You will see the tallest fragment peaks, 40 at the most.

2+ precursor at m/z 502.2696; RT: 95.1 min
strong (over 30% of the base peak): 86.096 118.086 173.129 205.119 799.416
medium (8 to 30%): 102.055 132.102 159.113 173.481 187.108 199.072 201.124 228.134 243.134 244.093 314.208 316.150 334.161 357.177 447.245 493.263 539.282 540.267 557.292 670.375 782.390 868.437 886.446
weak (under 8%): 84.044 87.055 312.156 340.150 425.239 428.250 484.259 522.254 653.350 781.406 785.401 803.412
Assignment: SLLNEIESV
Reliability: 0.99
Modifications: none; Calculated mass: 1002.5233 Da; Error: +1.3 ppm; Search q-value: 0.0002; Protein: Paired amphipathic helix protein Sin3b (SIN3B, O75182); Taxon: Homo sapiens; Observed mass: 1002.525 Da; Residues whose order the peaks leave open: S1-L2
What each peak is:
ion	m/z
imm. E-H2O	84.044
imm. L/I	86.096
imm. N	87.055
imm. E	102.055
y1	118.086
a2	173.129
y2-H2O	187.108
b2	201.124
y2	205.119
LN internal	228.134
EI internal	243.134
NE internal	244.093
b3	314.208
y3-H2O	316.150
y3	334.161
LNE internal	357.177
b4	428.250
y4	447.245
p-H2O 2+	493.263
b5-H2O	539.282
b5-NH3	540.267
b5	557.292
b6-NH3	653.350
b6	670.375
b7-H2O	781.406
b7-NH3	782.390
y7-H2O	785.401
b7	799.416
y7	803.412
b8-H2O	868.437
b8	886.446

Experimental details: In terms of species, the sample is from Homo sapiens. Sample details: run type: fraction series; strain: SK-N-MC expressing HLA-A*02:01; material: cells; health: Ewing sarcoma; treatment: interferon gamma; dose: 100 IU/mL; time: 24 h; extract: HLA class I peptides (bb7.2 immunoprecipitation); fraction: 2. Enzyme: none (no digestion step). Instrument: Orbitrap Fusion; fragmentation: HCD.